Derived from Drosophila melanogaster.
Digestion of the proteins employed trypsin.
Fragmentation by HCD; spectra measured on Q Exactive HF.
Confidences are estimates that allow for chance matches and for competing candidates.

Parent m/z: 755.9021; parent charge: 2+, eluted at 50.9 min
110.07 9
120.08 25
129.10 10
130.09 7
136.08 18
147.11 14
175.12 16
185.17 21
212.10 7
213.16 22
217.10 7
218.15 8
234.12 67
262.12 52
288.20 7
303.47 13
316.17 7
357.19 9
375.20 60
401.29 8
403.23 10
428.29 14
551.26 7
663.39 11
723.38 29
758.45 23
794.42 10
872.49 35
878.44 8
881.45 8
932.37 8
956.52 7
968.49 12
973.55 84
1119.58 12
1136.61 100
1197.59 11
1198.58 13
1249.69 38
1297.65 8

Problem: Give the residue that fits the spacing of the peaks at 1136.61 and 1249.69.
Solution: A residue mass of 113.08, that of leucine or isoleucine (L/I), matches the observed gap of 113.08.

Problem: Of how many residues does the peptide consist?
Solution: 13 residues.

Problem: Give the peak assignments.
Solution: 175.12 y(1) +R | 288.20 y(2) +I | 401.29 y(3) +I | 758.45 y(7) | 872.49 y(8) +N | 973.55 y(9) +T | 1136.61 y(10) +Y | 1249.69 y(11) +L | 262.12 b(2) +NF | 375.20 b(3) +L | 956.52 y(9)-NH3 | 1119.58 y(10)-NH3 | 357.19 b(3)-H2O | 234.12 a(2) | 185.17 int(VI-CO) | 213.16 int(VI) | 120.08 F immonium | 136.08 Y immonium

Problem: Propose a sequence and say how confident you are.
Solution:
1. NFLYTNGNSVIIR, 99%

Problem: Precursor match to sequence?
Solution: theoretical_mz=755.9043; error=-2.9 ppm.

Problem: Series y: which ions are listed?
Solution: y1, y2, y3, y7, y8, y9, y10 and y11.

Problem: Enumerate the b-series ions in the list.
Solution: b2 and b3.

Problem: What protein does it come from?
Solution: Actin-interacting protein 1 (flr, Q9VU68), residues 37 to 49 (not unique: other genes encoding it, 1).